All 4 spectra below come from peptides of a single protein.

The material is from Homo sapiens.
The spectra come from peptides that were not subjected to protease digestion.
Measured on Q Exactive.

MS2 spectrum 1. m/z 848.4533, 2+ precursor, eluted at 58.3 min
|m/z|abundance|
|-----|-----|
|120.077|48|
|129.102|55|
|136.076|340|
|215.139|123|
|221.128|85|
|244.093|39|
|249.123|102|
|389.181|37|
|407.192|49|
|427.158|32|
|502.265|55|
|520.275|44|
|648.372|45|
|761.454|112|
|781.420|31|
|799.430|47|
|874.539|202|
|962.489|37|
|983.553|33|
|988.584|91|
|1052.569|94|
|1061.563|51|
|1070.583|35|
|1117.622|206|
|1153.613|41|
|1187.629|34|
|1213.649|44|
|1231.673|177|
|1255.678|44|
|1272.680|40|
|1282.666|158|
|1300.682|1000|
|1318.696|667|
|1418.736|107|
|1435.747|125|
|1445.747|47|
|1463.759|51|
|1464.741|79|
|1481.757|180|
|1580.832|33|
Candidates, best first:
#1 FTGTIKLLNENSYVP: 0.99
Marked peaks:
- b12-H2O, 1300.68
- b12, 1318.70
- imm(Y), 136.08
- b10, 1117.62
- b8, 874.54
- b13, 1481.76
- b11, 1231.67
- y2, 215.14
- b7, 761.45
- b2, 249.12
- b9, 988.58
- a2, 221.13
- b13-NH3, 1464.74
- b5-H2O, 502.27
- b13-H2O, 1463.76
- b4, 407.19
- b6, 648.37
- b5, 520.28
- b11-H2O, 1213.65
- y11-NH3, 1272.68
- int. NE, 244.09
- b4-H2O, 389.18
- b14, 1580.83

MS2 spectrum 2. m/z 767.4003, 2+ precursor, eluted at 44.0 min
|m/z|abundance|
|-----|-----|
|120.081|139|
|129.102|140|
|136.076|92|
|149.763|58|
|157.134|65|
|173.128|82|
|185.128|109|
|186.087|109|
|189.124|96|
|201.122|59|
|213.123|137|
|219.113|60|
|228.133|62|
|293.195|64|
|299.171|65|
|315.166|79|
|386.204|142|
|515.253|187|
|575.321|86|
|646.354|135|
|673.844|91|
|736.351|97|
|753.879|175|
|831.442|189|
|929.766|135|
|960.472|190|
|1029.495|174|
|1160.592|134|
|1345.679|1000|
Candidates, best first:
#1 FAEKVANAESLNAIG: 0.99
Marked peaks:
- b13, 1345.68
- b9, 960.47
- b8, 831.44
- b10-H2O^2, 515.25
- b10-H2O, 1029.50
- int. SLNA, 386.20
- imm(F), 120.08
- b6, 646.35
- b11, 1160.59
- int. AI, 185.13
- int. AN, 186.09
- y2, 189.12
- b5, 575.32
- int. SL-CO, 173.13
- int. SLN, 315.17
- int. LNA, 299.17
- int. AI-CO, 157.13
- int. LN, 228.13
- b2, 219.11
- int. SL, 201.12

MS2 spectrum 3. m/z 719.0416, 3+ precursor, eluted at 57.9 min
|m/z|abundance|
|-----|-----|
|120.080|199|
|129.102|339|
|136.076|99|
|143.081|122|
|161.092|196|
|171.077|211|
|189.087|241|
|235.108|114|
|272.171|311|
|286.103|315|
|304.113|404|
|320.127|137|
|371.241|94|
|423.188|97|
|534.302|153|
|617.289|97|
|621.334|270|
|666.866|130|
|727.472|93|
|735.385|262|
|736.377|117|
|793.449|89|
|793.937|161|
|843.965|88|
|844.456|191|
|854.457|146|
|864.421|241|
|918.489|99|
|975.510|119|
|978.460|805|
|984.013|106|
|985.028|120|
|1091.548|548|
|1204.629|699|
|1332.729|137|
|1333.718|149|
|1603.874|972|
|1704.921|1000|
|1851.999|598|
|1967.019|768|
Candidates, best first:
#1 STDFTGTIKLLNENSYVPR: 0.99
Marked peaks:
- y15, 1704.92
- y14, 1603.87
- y8, 978.46
- y17, 1967.02
- y10, 1204.63
- y16, 1852.00
- y9, 1091.55
- b3, 304.11
- b3-H2O, 286.10
- y2, 272.17
- y5, 621.33
- b2, 189.09
- y7, 864.42
- b2-H2O, 171.08
- imm(F), 120.08
- a2, 161.09
- y15-NH3^2, 844.46
- y14-NH3^2, 793.94
- y4, 534.30
- y11, 1332.73
- y11^2, 666.87
- y17-NH3^2, 975.51
- y17^2, 984.01
- imm(Y), 136.08
- y3, 371.24
- y15-H2O^2, 843.97

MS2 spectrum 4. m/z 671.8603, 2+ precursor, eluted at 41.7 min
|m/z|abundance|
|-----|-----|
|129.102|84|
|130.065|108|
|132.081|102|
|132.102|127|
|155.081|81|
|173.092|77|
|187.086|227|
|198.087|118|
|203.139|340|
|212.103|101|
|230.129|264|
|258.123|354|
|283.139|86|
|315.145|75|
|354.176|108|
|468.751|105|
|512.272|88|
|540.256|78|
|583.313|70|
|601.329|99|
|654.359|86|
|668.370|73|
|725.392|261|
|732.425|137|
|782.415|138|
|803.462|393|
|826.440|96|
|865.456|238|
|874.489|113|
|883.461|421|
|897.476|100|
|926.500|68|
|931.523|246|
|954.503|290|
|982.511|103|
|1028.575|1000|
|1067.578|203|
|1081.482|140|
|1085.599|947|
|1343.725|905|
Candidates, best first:
#1 AWGPGAAKSGVGTAL: 0.99
Marked peaks:
- y12, 1028.58
- y13, 1085.60
- y9, 803.46
- b2, 258.12
- y2, 203.14
- a2, 230.13
- y11, 931.52
- y13-H2O, 1067.58
- y8, 732.43
- y1, 132.10
- b11, 982.51
- int. GPG, 212.10
- int. GPGA, 283.14
- int. GP, 155.08
- b6, 540.26
- int. TA, 173.09
- b3, 315.15

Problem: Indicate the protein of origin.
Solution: Transferrin receptor protein 1 (TFRC, P02786).

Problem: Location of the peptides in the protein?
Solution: STDFTGTIKLLNENSYVPR (137-155), FTGTIKLLNENSYVP (140-154), FAEKVANAESLNAIG (264-278), AWGPGAAKSGVGTAL (411-425).

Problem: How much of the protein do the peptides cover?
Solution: Residue count: 49 covered of 760 total (6%).